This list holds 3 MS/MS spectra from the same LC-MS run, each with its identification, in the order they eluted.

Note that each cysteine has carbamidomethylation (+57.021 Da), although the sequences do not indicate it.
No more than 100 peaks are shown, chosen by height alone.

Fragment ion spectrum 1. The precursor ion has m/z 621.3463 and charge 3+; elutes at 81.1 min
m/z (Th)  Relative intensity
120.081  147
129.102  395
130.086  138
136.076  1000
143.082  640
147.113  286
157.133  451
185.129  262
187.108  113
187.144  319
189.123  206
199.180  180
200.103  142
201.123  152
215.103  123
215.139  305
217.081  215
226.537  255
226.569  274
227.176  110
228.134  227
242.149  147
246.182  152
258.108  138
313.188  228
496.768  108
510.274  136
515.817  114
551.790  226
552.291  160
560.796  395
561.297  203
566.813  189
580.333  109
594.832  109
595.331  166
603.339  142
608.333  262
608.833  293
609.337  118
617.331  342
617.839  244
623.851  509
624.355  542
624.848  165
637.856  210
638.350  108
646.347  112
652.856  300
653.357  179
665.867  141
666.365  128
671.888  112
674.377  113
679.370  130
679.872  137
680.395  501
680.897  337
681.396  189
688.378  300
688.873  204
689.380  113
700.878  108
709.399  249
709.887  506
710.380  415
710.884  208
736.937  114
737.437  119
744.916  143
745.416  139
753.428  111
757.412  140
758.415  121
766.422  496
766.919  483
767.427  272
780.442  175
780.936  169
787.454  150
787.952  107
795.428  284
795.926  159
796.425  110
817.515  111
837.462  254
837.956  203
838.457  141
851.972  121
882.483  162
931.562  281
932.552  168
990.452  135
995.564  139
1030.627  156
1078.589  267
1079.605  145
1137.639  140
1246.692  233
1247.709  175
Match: AALGAIQNRLEHTIANLG [99%]
Chemical formula: C80H136N26O25; Monoisotopic mass: 1861.0170 Da; Bond coverage: 8 of 17; Protein: Flagellin (Ferpe_1849, H9UEF6); Taxon: Fervidobacterium pennivorans
Identified fragments:
y2: 189.123
b2: 143.082
b4: 313.188
b11: 1137.639
b12^2: 637.856
b13^2: 688.378
b14^2: 744.916
b15^2: 780.442
b16^2: 837.462
y14-18^2: 766.422
y15-17^2: 795.428
y16-17^2: 851.972
b7-17: 608.333
b13-18^2: 679.370
b13-17^2: 679.872
internal ALG: 242.149
b7-17+i: 609.337
b13^2+i: 688.873
b13^2+2i: 689.380
b14^2+i: 745.416
y14-18^2+i: 766.919
y14-18^2+2i: 767.427
y15-17^2+i: 795.926
y15-17^2+2i: 796.425
b16^2+i: 837.956
b16^2+2i: 838.457

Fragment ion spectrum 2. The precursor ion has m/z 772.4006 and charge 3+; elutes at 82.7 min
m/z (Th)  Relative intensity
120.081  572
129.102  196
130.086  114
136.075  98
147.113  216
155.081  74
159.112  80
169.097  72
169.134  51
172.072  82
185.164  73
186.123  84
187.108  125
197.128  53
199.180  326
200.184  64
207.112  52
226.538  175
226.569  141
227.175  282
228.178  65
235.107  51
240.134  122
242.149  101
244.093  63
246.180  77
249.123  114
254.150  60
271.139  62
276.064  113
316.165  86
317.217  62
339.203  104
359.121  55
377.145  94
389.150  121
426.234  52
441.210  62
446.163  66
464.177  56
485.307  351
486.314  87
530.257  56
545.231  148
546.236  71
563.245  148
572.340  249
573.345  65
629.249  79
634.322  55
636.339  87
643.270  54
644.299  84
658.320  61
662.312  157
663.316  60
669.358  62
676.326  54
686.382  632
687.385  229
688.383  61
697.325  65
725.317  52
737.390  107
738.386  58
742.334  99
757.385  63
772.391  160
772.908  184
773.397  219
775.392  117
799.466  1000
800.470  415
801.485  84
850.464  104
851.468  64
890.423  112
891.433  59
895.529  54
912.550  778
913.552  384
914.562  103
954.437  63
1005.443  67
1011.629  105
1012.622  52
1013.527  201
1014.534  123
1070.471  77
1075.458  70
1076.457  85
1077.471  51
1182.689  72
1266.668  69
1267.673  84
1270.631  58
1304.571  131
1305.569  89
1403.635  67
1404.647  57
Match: VSFGGDVLDDQGNVIINSPAAVK [99%]
Chemical formula: C101H163N27O35; Monoisotopic mass: 2314.1805 Da; Bond coverage: 16 of 22; Protein: Carbohydrate ABC transporter substrate-binding protein, CUT1 family (Ferpe_0504, H9UAU9); Taxon: Fervidobacterium pennivorans
Identified fragments:
y1: 147.113
y2: 246.180
y3: 317.217
y3^2: 159.112
y5: 485.307
y6: 572.340
y7: 686.382
y8: 799.466
y9: 912.550
y12: 1182.689
b2: 187.108
b6: 563.245
b7: 662.312
b8: 775.392
b9: 890.423
b10: 1005.443
b13: 1304.571
b14: 1403.635
y1-18: 129.102
y1-17: 130.086
y7-17: 669.358
y9-17: 895.529
b2-18: 169.097
b3-18: 316.165
b6-18: 545.231
b7-18: 644.299
b8-18: 757.385
a7: 634.322
internal GN: 172.072
internal II-28: 199.180
internal SF-28: 207.112
internal II: 227.175
internal SF: 235.107
internal PAA: 240.134
internal AAV: 242.149
internal DQ: 244.093
internal GNV: 271.139
internal PAAV: 339.203
internal DDQ: 359.121
internal FGGD: 377.145
immonium F: 120.081
internal II-28+i: 200.184
internal II+i: 228.178
y5+i: 486.314
b6-18+i: 546.236
y6+i: 573.345
b7+i: 663.316
y7+i: 687.385
y7+2i: 688.383
y8+i: 800.470
b9+i: 891.433
y9+i: 913.552
y9+2i: 914.562
b13+i: 1305.569
b14+i: 1404.647

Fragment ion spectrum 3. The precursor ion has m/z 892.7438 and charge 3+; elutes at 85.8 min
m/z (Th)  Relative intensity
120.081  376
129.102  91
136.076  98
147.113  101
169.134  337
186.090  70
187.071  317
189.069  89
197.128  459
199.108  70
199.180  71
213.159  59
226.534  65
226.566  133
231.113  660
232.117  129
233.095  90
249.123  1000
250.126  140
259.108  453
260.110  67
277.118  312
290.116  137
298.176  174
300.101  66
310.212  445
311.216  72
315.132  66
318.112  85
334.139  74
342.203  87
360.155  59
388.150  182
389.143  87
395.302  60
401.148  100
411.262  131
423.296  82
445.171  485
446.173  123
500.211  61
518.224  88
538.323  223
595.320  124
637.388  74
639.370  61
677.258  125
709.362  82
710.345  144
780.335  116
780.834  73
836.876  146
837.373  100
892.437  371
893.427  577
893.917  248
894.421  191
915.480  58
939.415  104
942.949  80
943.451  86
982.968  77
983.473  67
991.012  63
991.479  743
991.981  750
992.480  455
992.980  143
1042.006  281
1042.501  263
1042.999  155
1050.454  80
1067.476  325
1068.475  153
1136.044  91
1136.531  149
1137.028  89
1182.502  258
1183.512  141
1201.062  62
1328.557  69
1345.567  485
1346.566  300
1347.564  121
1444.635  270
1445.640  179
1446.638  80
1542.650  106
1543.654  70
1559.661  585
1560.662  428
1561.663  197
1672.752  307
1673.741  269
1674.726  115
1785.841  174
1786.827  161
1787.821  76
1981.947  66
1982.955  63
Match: EFEGMTPVLIDVYDQNDN[Deamidated]RYEK [98%]
Chemical formula: C117H174N28O42S; Monoisotopic mass: 2675.2061 Da; Bond coverage: 16 of 21; Protein: Uncharacterized protein (Ferpe_1343, H9UD27); Taxon: Fervidobacterium pennivorans
Identified fragments:
y1: 147.113
y4: 595.320
y5: 710.345
y7: 939.415
y8: 1067.476
y9: 1182.502
y10: 1345.567
y11: 1444.635
y12: 1559.661
y12^2: 780.335
y13: 1672.752
y13^2: 836.876
y14: 1785.841
y15^2: 942.949
y16: 1981.947
y16^2: 991.479
y17^2: 1042.006
y19^2: 1136.044
b2: 277.118
y1-18: 129.102
y8-17: 1050.454
y12-17: 1542.650
y16-17^2: 982.968
b2-18: 259.108
b3-18: 388.150
b4-18: 445.171
b6-18: 677.258
a2: 249.123
internal PV-28: 169.134
internal EG: 187.071
internal GM: 189.069
internal PV: 197.128
internal TP: 199.108
internal VL: 213.159
internal MT: 233.095
internal GMT: 290.116
internal TPV: 298.176
internal EGM-18: 300.101
internal PVL: 310.212
internal EGM: 318.112
internal FEG: 334.139
internal LID: 342.203
internal TPVL: 411.262
internal PVLI: 423.296
internal PVLID: 538.323
internal PVLIDV: 637.388
immonium F: 120.081
immonium Y: 136.076
a2+i: 250.126
b2-18+i: 260.110
internal PVL+i: 311.216
b4-18+i: 446.173
y12^2+i: 780.834
y13^2+i: 837.373
y15^2+i: 943.451
y16-17^2+i: 983.473
y16^2+i: 991.981
y16^2+2i: 992.480
y16^2+3i: 992.980
y17^2+i: 1042.501
y17^2+2i: 1042.999
y8+i: 1068.475
y9+i: 1183.512
y10+i: 1346.566
y10+2i: 1347.564
y11+i: 1445.640
y11+2i: 1446.638
y12-17+i: 1543.654
y12+i: 1560.662
y12+2i: 1561.663
y13+i: 1673.741
y16+i: 1982.955

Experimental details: The sample was obtained from Fervidobacterium pennivorans DSM 9078. Recorded for this sample: strain: DSM 9078; genome: CP003260. Cleavage enzyme: trypsin. Which instrument? Orbitrap Exploris 480.